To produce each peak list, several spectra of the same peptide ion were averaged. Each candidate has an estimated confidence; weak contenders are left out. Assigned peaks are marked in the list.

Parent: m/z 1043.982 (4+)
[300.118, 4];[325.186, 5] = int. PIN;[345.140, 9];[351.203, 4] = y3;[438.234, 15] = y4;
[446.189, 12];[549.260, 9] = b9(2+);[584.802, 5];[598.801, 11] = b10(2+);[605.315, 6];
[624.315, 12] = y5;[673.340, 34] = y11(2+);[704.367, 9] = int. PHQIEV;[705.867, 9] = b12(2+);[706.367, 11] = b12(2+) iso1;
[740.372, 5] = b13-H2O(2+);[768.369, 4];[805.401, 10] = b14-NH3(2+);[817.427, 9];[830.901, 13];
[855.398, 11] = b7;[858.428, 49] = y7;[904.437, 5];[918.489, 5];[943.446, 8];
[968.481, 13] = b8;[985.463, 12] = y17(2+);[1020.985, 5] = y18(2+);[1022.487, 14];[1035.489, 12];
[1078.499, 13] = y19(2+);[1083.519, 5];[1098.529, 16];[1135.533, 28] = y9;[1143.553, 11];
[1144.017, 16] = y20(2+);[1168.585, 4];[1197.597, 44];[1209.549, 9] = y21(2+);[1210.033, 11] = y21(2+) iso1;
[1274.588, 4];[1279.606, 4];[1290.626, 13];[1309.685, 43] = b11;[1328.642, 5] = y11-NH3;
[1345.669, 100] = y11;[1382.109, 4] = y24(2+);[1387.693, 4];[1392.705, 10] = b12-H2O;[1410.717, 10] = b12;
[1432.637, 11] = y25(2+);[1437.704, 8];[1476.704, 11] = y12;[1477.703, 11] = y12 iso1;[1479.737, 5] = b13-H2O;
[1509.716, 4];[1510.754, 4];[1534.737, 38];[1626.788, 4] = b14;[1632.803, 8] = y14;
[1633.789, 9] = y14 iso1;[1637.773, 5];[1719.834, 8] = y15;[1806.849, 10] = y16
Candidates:
- LDTYPHQIEVITSEQ(+0.98)MMDAYSSVGMPINYPHWSFGK (prob. 99%)
Modifications: deamidation on Q15; Elemental formula: C188H274N44O58S3; Calculated monoisotopic mass: 4171.9006 Da; From protein: Uncharacterized protein YcgB (ycgB, P29013)

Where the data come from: The sample was prepared from Escherichia coli. Fragmentation = HCD.